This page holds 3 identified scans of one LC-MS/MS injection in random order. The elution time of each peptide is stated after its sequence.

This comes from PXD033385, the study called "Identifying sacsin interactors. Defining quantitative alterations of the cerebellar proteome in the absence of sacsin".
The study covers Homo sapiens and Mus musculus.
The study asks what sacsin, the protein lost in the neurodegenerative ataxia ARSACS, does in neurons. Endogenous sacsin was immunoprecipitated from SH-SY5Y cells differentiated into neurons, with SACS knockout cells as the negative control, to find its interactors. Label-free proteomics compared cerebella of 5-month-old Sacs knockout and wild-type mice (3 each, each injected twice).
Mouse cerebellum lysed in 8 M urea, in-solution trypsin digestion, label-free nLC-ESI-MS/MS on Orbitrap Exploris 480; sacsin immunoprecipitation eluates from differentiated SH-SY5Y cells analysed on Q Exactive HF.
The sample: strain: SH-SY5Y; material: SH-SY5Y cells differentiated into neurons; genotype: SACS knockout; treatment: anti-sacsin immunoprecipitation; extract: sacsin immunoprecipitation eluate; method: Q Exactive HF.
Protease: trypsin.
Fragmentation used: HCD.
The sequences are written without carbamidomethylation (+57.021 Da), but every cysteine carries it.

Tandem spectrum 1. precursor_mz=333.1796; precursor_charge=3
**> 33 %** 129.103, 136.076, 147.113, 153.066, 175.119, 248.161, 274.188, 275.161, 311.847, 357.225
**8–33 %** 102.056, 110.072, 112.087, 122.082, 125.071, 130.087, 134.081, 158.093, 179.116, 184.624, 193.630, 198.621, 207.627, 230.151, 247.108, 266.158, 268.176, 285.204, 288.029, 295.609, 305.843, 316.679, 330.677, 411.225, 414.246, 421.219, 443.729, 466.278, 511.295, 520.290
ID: RKEYM(ox)VR 99%
Fragment annotation:
m/z 102.056: imm. E
m/z 112.087: imm. R-NH3
m/z 136.076: imm. Y
m/z 158.093: y1-NH3
m/z 175.119: y1
m/z 198.621: b3-H2O++
m/z 207.627: b3++
m/z 268.176: b2-NH3
m/z 274.188: y2
m/z 285.204: b2
m/z 311.847: parent-CH4SO+++
m/z 357.225: y3-CH4SO
m/z 414.246: b3
m/z 421.219: y3
m/z 520.290: y4-CH4SO
RT (min): 8.6

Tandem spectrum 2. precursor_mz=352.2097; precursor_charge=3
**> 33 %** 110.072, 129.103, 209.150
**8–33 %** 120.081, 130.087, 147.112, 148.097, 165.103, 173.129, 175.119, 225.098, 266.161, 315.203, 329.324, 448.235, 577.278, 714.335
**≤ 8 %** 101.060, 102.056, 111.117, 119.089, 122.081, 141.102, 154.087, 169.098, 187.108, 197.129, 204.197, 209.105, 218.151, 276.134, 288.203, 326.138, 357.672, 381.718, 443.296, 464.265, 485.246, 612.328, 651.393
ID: KFQAHKPAK 99%
Fragment annotation:
m/z 110.072: imm. H
m/z 120.081: imm. F
m/z 129.103: y1-H2O
m/z 130.087: y1-NH3
m/z 147.112: y1
m/z 218.151: y2
m/z 315.203: y3
m/z 381.718: y7-NH3++
m/z 443.296: y4
m/z 612.328: b5
m/z 651.393: y6
RT (min): 6.9

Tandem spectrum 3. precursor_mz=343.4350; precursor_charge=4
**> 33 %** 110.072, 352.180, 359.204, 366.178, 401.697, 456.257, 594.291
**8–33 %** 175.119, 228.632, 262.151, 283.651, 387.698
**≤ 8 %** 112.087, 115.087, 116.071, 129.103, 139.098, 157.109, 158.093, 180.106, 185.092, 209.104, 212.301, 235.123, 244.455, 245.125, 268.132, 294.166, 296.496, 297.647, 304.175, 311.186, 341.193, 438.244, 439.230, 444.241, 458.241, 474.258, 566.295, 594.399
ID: RHYHHALPPSR 99%
Fragment annotation:
m/z 110.072: imm. H
m/z 112.087: imm. R-NH3
m/z 157.109: y1-H2O
m/z 158.093: y1-NH3
m/z 175.119: y1
m/z 180.106: y3++
m/z 185.092: internal PS
m/z 209.104: internal HA
m/z 228.632: y4++
m/z 244.455: b5+++
m/z 245.125: y2-NH3
m/z 262.151: y2
m/z 268.132: b6+++
m/z 294.166: b2
m/z 297.647: b4++
m/z 341.193: y3-H2O
m/z 359.204: y3
m/z 366.178: b5++
m/z 401.697: b6++
m/z 438.244: y4-H2O
m/z 439.230: y4-NH3
m/z 456.257: y4
m/z 458.241: b7++
m/z 566.295: a4
m/z 594.291: b4
RT (min): 8.6